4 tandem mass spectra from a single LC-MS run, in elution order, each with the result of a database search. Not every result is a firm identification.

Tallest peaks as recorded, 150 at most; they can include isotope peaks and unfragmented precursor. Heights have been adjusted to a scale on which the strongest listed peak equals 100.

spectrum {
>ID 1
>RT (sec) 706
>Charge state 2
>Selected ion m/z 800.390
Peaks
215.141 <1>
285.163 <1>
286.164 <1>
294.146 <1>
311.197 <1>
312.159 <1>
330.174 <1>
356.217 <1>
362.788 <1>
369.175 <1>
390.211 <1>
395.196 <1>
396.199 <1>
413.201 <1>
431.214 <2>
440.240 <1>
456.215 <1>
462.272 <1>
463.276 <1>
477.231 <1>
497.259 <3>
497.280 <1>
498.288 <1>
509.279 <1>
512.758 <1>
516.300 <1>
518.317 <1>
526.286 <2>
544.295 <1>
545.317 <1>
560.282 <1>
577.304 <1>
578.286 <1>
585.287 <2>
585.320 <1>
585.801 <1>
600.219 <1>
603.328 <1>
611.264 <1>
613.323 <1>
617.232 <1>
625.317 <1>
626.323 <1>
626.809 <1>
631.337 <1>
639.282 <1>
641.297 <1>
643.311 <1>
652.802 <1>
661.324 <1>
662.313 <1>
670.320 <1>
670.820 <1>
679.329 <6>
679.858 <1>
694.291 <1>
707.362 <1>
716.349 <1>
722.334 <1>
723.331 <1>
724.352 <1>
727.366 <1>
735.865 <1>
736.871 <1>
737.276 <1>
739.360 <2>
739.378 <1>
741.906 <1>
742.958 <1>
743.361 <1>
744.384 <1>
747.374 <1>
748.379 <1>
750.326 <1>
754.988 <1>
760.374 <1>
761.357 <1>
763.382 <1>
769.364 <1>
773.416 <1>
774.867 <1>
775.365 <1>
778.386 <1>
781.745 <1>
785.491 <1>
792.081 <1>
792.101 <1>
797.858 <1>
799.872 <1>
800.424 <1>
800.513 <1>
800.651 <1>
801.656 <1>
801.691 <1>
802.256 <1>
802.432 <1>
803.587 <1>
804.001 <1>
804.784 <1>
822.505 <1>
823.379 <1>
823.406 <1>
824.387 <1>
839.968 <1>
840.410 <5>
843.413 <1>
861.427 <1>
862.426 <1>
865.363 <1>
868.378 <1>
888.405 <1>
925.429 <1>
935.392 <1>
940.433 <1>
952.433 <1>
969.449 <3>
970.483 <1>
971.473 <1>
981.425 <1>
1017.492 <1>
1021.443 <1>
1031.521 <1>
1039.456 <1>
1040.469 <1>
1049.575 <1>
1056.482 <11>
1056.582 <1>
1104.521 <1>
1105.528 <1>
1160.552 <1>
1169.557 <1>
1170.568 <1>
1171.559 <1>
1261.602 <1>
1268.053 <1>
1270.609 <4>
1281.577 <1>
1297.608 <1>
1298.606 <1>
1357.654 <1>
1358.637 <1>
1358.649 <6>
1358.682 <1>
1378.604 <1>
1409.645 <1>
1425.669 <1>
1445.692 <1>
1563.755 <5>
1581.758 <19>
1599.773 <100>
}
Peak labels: 1599.773 [parent], 1056.482 [y9], 679.329 [y12^2+], 840.410 [y7], 1270.609 [y11], 969.449 [y8], 497.259 [y4], 526.286 [b5-H2O], 739.360 [y6], 585.287 [y10^2+], 431.214 [b4], 1169.557 [y10], 1170.568 [y10 M+1], 544.295 [b5], 413.201 [b4-H2O], 843.413 [b8-H2O], 613.323 [b6-H2O], 1039.456 [y9-NH3], 440.240 [y3], 1298.606 [b12 M+1], 1297.608 [b12], 516.300 [a5], 625.317 [y5], 1425.669 [b13], 670.820 [y12-NH3^2+], 312.159 [b3-H2O], 626.809 [y11-H2O^2+], 735.865 [y13^2+], 215.141 [a2], 823.379 [y7-NH3], 1357.654 [y12], 861.427 [b8], 862.426 [b8 M+1], 760.374 [b7], 670.320 [y12-H2O^2+], 722.334 [y6-NH3], 1160.552 [b11]
Interpretation: ELSTLSETNQGHQR
Conf.: 99%
Other candidates: none
Backbone bonds with an ion: 13 of 13
Precursor neutral mass: 1598.765 Da
Order not shown by the fragments: none

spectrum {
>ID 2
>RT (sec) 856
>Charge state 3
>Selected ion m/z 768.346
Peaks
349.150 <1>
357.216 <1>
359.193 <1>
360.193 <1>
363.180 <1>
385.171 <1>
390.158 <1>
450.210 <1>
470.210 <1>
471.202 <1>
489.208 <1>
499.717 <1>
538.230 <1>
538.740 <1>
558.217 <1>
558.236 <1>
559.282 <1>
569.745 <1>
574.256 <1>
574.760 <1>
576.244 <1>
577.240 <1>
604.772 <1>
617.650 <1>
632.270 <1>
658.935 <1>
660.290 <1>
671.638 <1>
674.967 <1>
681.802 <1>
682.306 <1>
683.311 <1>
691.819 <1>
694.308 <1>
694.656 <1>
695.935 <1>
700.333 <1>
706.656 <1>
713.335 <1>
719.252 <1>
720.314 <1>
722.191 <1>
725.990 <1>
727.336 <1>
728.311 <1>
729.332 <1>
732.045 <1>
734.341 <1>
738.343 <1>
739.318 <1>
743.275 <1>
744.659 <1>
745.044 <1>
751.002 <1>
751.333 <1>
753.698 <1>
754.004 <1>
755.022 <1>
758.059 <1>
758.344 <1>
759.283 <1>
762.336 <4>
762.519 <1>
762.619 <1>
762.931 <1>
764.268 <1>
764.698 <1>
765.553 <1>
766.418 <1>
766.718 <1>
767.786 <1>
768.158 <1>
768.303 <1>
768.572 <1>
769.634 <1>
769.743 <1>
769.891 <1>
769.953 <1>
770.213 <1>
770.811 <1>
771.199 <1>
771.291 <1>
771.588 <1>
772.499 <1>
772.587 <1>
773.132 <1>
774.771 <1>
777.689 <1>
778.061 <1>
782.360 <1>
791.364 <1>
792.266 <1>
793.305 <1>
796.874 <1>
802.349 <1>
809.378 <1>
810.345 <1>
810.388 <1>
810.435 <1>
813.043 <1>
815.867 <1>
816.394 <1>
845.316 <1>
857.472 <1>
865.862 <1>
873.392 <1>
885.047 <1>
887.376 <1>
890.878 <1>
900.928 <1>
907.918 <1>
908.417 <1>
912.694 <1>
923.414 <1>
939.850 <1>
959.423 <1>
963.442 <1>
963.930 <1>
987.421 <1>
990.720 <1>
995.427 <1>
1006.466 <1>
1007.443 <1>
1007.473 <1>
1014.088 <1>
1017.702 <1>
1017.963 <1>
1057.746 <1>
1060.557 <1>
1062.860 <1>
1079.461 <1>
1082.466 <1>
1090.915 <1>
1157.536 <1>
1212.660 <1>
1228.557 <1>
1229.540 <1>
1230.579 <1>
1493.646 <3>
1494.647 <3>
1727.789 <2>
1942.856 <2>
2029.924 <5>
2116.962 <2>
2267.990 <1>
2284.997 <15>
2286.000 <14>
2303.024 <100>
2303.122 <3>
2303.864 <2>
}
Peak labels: 2303.024 [parent], 2029.924 [y18], 762.336 [parent-H2O^3+], 2116.962 [y19], 1727.789 [y15], 1942.856 [y17], 908.417 [y16^2+ M+1], 739.318 [b13-NH3^2+], 907.918 [y16^2+], 489.208 [b4], 1157.536 [y10], 809.378 [y7], 963.442 [y17-NH3^2+], 1228.557 [y11], 923.414 [y8], 576.244 [b5], 683.311 [y12^2+], 538.230 [b9^2+], 681.802 [b12-H2O^2+], 963.930 [b17-H2O^2+], 815.867 [y14^2+], 558.236 [b5-H2O], 694.308 [y6-H2O], 682.306 [b12-H2O^2+ M+1], 471.202 [b4-H2O], 1006.466 [y18-H2O^2+], 359.193 [y3], 782.360 [a7], 738.343 [y13-H2O^2+], 810.345 [b7], 791.364 [y7-H2O]
Interpretation: WSSQSPHQHASFNPESHPDK
Conf.: 60%
Other candidates: none
Precursor neutral mass: 2302.016 Da

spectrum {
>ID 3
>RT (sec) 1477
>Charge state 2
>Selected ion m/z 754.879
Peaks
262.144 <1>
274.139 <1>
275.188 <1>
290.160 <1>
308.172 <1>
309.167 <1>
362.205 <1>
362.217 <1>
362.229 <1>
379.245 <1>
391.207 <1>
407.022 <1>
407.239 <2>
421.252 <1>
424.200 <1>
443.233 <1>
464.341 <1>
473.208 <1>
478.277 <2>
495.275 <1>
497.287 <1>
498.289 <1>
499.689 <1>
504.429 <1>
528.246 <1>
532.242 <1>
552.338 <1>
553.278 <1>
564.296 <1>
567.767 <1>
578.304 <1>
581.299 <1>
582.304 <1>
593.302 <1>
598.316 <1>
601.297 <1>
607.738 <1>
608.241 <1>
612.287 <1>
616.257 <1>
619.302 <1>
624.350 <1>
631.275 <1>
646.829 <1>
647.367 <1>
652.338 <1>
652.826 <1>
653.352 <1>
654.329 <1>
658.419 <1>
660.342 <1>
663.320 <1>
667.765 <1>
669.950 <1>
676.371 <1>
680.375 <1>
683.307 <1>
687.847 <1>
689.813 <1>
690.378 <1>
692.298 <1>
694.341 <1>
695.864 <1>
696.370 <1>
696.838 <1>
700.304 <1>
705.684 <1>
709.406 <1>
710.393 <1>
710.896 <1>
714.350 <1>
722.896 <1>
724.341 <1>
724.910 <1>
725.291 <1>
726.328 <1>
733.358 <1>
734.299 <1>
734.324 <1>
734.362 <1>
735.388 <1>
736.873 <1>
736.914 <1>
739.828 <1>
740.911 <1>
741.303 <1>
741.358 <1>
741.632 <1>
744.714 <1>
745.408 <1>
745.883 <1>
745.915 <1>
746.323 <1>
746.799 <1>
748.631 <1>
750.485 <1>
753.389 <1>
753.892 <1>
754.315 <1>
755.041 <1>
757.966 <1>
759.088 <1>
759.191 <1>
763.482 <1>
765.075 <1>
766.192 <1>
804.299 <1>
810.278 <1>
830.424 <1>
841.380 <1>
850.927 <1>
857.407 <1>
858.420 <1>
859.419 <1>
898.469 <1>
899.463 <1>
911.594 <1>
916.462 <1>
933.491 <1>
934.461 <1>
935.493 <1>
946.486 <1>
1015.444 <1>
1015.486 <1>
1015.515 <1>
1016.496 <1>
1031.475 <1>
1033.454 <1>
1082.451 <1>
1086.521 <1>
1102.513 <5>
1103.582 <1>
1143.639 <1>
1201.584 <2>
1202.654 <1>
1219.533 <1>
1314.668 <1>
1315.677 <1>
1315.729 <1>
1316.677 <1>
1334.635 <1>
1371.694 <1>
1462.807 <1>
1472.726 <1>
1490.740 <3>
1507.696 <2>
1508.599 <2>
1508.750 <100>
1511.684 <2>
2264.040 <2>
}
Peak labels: 1508.750 [parent], 1102.513 [y10], 478.277 [y4], 407.239 [b4], 1201.584 [y11], 1371.694 [y13], 1031.475 [b10], 308.172 [b3], 1016.496 [y9 M+1], 1015.486 [y9], 1315.677 [y12 M+1], 1314.668 [y12], 593.302 [y5], 290.160 [b3-H2O], 652.338 [b7], 857.407 [y7], 1334.635 [b13], 421.252 [y3], 1316.677 [y12 M+2], 379.245 [a4], 581.299 [b6], 601.297 [y11^2+], 624.350 [a7]
Interpretation: HGLVSSATYDGFVR
Conf.: 90%
Other candidates: none
Backbone bonds with an ion: 11 of 13
Precursor neutral mass: 1507.743 Da
Order not shown by the fragments: T8-Y9, F12-V13

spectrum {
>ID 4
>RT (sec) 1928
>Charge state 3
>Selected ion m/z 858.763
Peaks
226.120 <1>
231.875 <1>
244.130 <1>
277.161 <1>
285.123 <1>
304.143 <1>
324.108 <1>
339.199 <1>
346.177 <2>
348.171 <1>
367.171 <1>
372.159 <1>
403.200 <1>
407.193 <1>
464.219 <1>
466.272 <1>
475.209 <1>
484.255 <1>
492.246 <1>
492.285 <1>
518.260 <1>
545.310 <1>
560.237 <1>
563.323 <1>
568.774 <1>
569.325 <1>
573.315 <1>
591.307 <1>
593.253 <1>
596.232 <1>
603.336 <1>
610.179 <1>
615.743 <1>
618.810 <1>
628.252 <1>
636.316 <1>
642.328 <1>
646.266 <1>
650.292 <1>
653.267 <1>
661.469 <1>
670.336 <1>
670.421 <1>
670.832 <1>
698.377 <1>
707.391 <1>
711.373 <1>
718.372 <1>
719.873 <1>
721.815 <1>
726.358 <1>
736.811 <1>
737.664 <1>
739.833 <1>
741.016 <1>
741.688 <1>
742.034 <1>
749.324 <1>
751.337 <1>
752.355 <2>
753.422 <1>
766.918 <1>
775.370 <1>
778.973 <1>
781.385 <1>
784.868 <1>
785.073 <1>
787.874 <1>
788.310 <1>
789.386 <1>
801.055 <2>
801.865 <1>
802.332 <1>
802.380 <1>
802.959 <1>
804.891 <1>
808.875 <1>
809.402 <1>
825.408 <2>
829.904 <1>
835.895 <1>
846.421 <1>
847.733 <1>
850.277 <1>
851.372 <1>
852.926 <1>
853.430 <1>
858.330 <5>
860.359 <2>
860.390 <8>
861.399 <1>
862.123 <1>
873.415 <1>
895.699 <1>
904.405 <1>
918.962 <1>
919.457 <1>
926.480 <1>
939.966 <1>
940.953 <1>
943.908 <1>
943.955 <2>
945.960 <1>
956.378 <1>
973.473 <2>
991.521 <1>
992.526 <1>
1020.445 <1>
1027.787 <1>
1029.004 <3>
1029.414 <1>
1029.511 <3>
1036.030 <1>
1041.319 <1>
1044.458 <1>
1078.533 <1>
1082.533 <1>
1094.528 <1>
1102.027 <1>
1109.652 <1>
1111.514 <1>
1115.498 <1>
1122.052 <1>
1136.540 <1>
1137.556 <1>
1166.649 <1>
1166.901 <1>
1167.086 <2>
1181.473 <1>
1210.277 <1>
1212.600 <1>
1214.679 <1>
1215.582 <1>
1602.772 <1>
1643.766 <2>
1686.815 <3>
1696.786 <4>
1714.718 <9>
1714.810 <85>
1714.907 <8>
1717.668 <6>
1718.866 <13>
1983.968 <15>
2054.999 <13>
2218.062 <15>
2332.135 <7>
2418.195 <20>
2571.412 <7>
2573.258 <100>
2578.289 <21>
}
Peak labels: 2418.195 [y20], 1983.968 [y16], 2218.062 [y18], 2054.999 [y17], 943.955 [y15^2+], 973.473 [y7], 719.873 [b14^2+], 1136.540 [y8], 711.373 [y5], 244.130 [b3], 226.120 [b3-H2O], 339.199 [b4-H2O], 568.774 [y8^2+], 563.323 [a6], 591.307 [b6], 670.832 [b13^2+ M+1], 670.336 [b13^2+], 403.200 [y3-NH3]
Interpretation: GVSLYAPSHGLQEVYFDKYSWK
Conf.: 90%
Other candidates: none
Backbone bonds with an ion: 10 of 21
Precursor neutral mass: 2573.267 Da
Order not shown by the fragments: G1-V2, S8-E13, F16-D17, K18-K22

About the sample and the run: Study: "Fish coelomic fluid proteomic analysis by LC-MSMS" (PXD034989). The sample: organism: Oncorhynchus mykiss. Protease used: trypsin. Instrument: timsTOF Pro.